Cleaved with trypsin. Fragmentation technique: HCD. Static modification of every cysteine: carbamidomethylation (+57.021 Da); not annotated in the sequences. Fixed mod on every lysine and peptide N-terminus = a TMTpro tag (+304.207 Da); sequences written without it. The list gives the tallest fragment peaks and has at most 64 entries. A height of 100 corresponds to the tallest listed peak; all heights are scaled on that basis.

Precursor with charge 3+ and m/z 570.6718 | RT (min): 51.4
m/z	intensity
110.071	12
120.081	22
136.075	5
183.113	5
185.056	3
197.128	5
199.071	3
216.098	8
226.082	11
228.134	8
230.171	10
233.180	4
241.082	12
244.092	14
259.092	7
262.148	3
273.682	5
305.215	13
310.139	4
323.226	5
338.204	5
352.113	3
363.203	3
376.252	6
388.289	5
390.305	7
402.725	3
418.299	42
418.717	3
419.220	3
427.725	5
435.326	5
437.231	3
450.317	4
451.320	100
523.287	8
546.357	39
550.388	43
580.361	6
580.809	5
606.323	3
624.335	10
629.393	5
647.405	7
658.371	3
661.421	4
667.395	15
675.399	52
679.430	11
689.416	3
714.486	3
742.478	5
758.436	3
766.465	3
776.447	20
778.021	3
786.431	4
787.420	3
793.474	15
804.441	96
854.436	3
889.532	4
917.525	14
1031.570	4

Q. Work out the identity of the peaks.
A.
y_1 +K: 451.320
y_2 +V: 550.388
y_3 +E: 679.430
y_4 +N: 793.474
b_1 +L: 418.299
b_2 +Q: 546.357
b_3 +E: 675.399
b_4 +E: 804.441
b_5 +I: 917.525
b_6 +N: 1031.570
y_3-H2O: 661.421
y_4-NH3: 776.447
y_5-NH3: 889.532
b_3-NH3: 658.371
b_4-H2O: 786.431
b_4-NH3: 787.420
a_1: 390.305
a_3: 647.405
internal NE-CO: 216.098
internal NE-H2O: 226.082
internal IN: 228.134
internal EE-H2O: 241.082
internal NE: 244.092
internal EE: 259.092
cleaved tag: 305.215

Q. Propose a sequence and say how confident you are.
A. LQEEINEVK
Match confidence: 99%

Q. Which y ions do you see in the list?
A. y1, y2, y3 and y4.